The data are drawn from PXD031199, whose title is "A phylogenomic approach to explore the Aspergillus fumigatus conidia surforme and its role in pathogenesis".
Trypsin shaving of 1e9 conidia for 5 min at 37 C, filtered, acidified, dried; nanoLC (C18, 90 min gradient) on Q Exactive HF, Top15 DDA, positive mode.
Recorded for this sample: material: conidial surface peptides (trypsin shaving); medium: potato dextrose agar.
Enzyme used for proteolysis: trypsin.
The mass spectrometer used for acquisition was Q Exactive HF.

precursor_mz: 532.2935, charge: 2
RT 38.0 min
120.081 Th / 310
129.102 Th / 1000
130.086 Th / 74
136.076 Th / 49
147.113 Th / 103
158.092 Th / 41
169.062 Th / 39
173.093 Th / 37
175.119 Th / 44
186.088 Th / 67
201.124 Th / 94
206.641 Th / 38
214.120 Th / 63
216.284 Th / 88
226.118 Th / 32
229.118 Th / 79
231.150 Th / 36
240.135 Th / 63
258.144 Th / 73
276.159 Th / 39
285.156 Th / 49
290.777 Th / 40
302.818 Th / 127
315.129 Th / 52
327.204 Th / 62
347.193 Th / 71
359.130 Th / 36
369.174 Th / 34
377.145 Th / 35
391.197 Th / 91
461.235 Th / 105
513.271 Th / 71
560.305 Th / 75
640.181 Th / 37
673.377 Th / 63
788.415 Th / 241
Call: FKDIVNAEK - 99%
Modifications: none | Molecular formula: C48H78N12O15 | Calculated mass: 1062.5710 Da | Explained intensity: 61% | Bonds covered: 6 of 8 | Source protein: chitinase (AFUA_3G07160, A4D9F7) | Neutral mass: 1062.572 Da
Fragment matches: immonium F = 120.081, y1-H2O = 129.102, y1-NH3 = 130.086, y1 = 147.113, y2-H2O = 258.144, y2 = 276.159, int. VNA = 285.156, int. NAE = 315.129, int. IVN = 327.204, y3 = 347.193, b3 = 391.197, y4 = 461.235, y5 = 560.305, y6 = 673.377